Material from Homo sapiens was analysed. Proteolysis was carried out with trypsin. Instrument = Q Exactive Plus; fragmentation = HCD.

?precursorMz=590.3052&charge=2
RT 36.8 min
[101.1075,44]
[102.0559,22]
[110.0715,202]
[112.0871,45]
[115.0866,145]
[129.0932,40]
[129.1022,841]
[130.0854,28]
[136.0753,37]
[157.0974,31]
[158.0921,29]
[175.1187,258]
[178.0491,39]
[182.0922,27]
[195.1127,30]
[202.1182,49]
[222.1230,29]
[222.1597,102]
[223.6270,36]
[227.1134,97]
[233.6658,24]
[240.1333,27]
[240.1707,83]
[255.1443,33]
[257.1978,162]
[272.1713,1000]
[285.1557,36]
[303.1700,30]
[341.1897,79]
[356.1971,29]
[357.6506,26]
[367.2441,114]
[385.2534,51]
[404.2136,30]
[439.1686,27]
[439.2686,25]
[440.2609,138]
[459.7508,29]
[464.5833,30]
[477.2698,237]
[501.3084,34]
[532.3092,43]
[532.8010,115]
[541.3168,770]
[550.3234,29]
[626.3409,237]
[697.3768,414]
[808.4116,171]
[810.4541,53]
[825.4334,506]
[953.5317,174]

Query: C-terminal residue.
Arginine [R].

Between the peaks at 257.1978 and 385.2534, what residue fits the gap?
The residue mass of glutamine (Q) is 128.0586, which matches the gap of 128.0556.

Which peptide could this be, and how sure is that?
1) KKQAWVS(+79.97)PR 0.99

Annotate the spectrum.
y2	272.1713
prec-98^2+	541.3168
y7-98	825.4334
y6-98	697.3768
y1	175.1187
y5-98	626.3409
y8-98^2+	477.2698
y8-98	953.5317
b2	257.1978
y4-98	440.2609
b3-18	367.2441
b2-17	240.1707
y3-98	341.1897
b7-98	810.4541
b3	385.2534
R-17 immonium	112.0871
a1	101.1075
y2-17	255.1443
y1-17	158.0921
y3	439.1686
b4-17	439.2686

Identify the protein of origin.
Junctional sarcoplasmic reticulum protein 1 (JSRP1, Q96MG2), residues 302 to 310.

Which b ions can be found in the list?
b2 and b3.

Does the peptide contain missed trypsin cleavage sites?
The peptide has 2, after K1 and K2.